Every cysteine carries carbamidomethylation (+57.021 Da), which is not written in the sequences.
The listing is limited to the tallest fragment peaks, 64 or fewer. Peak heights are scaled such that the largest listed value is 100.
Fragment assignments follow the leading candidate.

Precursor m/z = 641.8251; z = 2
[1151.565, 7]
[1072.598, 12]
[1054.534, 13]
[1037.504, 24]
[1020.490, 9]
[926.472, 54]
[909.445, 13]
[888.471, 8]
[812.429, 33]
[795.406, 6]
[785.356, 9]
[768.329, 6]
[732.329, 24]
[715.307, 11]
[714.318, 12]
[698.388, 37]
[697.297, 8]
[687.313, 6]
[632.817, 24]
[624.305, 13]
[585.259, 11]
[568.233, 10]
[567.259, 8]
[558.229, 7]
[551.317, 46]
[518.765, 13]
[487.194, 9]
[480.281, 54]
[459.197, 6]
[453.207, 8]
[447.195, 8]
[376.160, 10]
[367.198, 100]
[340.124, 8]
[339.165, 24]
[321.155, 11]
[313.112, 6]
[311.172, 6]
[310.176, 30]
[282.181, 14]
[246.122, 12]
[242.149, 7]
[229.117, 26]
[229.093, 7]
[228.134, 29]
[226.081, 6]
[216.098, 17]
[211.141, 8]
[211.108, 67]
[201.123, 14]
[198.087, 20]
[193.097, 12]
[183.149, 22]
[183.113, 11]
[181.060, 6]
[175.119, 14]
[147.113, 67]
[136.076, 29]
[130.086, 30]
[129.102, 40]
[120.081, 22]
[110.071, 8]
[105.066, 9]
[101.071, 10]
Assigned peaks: 147.113: y1; 310.176: y2; 367.198: y3; 480.281: y4; 551.317: y5; 698.388: y6; 812.429: y7; 926.472: y8; 1054.534: y9; 229.117: b2; 585.259: b5; 732.329: b6; 129.102: y1-H2O; 130.086: y1-NH3; 795.406: y7-NH3; 909.445: y8-NH3; 1037.504: y9-NH3; 211.108: b2-H2O; 339.165: b3-H2O; 453.207: b4-H2O; 568.233: b5-NH3; 714.318: b6-H2O; 715.307: b6-NH3; 785.356: b7-H2O; 201.123: a2; 632.817: precursor-H2O(2+); 198.087: internal SQ-H2O; 216.098: internal SQ; 229.093: internal NN; 242.149: internal ALG; 376.160: internal NNF; 447.195: internal NNFA; 101.071: immonium Q; 120.081: immonium F; 136.076: immonium Y
First choice: (+27.99)-LSQNNFALGYK
Confidence: 0.65
Other contenders: LS(+27.99)QNNFALGYK 0.20
Source protein: Non-selective voltage-gated ion channel VDAC3 (Vdac3, Q60931)
Protein's organism: Mus musculus

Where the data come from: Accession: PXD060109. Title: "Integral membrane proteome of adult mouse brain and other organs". Sample species: Mus musculus. Sample details: genotype: wild type; material: skeletal muscle; extract: integral membrane fraction (carbonate-extracted); time: adult. Digestion: trypsin.